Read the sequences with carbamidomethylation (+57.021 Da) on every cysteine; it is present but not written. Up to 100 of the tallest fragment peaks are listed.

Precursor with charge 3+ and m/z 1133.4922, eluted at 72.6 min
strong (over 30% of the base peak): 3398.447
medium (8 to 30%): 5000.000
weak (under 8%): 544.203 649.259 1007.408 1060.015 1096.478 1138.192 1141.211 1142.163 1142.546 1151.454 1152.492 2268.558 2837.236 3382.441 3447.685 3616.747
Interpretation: MTEAESGTAESLGEELDTNKDGFGDYEEFAR - tentative
Measured neutral mass: 3397.455 Da
Marked peaks:
b5-H2O 544.20
b6 649.26
b10 1007.41
y19++ 1096.48
y26 2837.24
p 3398.45

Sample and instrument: Source organism: Adineta vaga. The sample: material: whole animal soluble protein extract. Digestion of the proteins employed trypsin. The data come from timsTOF Pro.